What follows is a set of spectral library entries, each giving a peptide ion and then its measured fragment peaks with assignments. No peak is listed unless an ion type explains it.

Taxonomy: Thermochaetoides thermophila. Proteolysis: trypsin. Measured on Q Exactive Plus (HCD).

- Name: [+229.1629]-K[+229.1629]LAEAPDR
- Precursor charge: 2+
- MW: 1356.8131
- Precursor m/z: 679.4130
ProductMz	Rel. Int. [%]	Annotation
175.1185	100	y1
230.1694	38	cleaved tag
370.1709	11	y3-NH3
387.1984	11	y3
458.2341	65	y4
486.3176	10	b5(2+)
587.4302	23	b1
592.3588	28	b7(2+)
670.4089	22	parent-H2O(2+)
670.9028	69	parent-NH3(2+)
771.3970	10	y7
900.5901	70	b4
971.6301	26	b5
1183.7034	76	b7
Match probability: 0.95

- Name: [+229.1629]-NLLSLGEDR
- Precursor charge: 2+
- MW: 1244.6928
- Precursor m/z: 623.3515
ProductMz	Rel. Int. [%]	Annotation
158.0919	11	y1-NH3
175.1185	100	y1
230.1696	54	cleaved tag
273.1184	19	y2-NH3
290.1449	64	y2
316.2174	10	a1
344.2122	35	b1
429.3010	16	a2
457.2964	35	b2
459.1800	12	y4-NH3
570.3795	47	b3
589.2910	10	y5
614.3475	25	parent-H2O(2+)
614.8428	42	parent-NH3(2+)
639.3997	12	b4-H2O
657.4122	47	b4
676.3241	28	y6
752.4836	11	b5-H2O
770.4953	19	b5
789.4089	30	y7
827.5197	26	b6
902.4924	29	y8
928.5678	11	a7
956.5601	43	b7
1071.5868	45	b8
Match probability: 0.99

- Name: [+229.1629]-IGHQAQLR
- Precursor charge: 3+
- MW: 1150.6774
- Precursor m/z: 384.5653
ProductMz	Rel. Int. [%]	Annotation
110.0710	86	imm(H)
158.0920	10	y1-NH3
175.1185	32	y1
200.1025	10	int(QA)
230.1696	43	cleaved tag
269.1701	11	b3(2+)
271.1756	11	y2-NH3
288.2022	10	y2
315.2583	17	a1
333.1991	13	b4(2+)
343.2532	24	b1
372.2797	7	a2
378.8906	8	parent-NH3(3+)
399.2342	12	y3-NH3
400.2744	100	b2
416.2602	16	y3
487.2977	51	y4
509.3385	26	a3
537.3337	30	b3
598.3295	26	y5-NH3
615.3559	32	y5
Match probability: 0.99

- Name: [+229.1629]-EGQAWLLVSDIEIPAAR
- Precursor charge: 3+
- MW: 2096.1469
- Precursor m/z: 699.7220
ProductMz	Rel. Int. [%]	Annotation
159.0913	39	imm(W)
175.1186	11	y1
243.1332	5	int(IE)
397.2185	16	y4-NH3
414.2448	44	y4
445.1920	5	int(SDIE)
527.3288	35	y5
544.2928	17	b3
587.3341	5	a4
615.3286	77	b4
656.3713	43	y6
769.4556	42	y7
773.4133	13	a5
801.4079	100	b5
884.4816	33	y8
914.4896	89	b6
971.5140	84	y9
1027.5758	35	b7
1070.5820	32	y10
1126.6431	6	b8
1183.6659	14	y11
1328.7009	5	b10
Match probability: 0.99

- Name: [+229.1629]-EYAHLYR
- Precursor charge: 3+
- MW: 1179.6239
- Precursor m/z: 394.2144
ProductMz	Rel. Int. [%]	Annotation
110.0710	100	imm(H)
112.0866	3	imm(R-NH3)
136.0753	28	imm(Y)
158.0920	7	y1-NH3
175.1185	31	y1
209.1027	3	int(AH)
223.1548	7	int(HL-CO)
230.1696	12	cleaved tag
249.1590	9	int(LY-CO)
251.1495	9	int(HL)
277.1533	3	int(LY)
294.6653	18	y4(2+)
321.1546	13	y2-NH3
331.2168	13	a1
338.1812	33	y2
359.2116	59	b1
365.6887	5	b4(2+)
434.2382	5	y3-NH3
451.2650	72	y3
494.2800	21	a2
522.2746	76	b2
565.3170	22	a3
571.2979	3	y4-NH3
588.3242	22	y4
593.3118	69	b3
659.3593	7	y5
702.3761	3	a4
730.3710	4	b4
822.4246	5	y6
Match probability: 0.99

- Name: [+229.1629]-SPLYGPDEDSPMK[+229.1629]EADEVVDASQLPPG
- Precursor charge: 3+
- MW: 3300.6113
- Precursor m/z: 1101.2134
ProductMz	Rel. Int. [%]	Annotation
173.0916	42	y2
211.1431	3	int(PL)
216.0973	3	int(SQ)
230.1691	13	cleaved tag
270.1439	100	y3
317.2006	9	b1
527.3378	10	b3
662.4047	4	a4
690.4008	14	b4
747.4202	10	b5
938.4810	7	b13(2+)
959.4985	7	b7
1003.0026	8	b14(2+)
1038.5166	7	b15(2+)
1096.0306	18	b16(2+)
1160.5533	23	b17(2+)
1203.5680	12	b9
1210.0892	16	b18(2+)
1259.6227	8	b19(2+)
1260.1223	13	b19(2+) isotope
1290.5966	3	b10
1317.1348	20	b20(2+)
1352.6526	7	b21(2+)
1387.1578	6	b22-H2O(2+)
1396.1708	8	b22(2+)
1451.1959	5	b23-H2O(2+)
1460.1997	13	b23(2+)
1516.7433	3	b24(2+)
1517.2395	8	b24(2+) isotope
Match probability: 0.99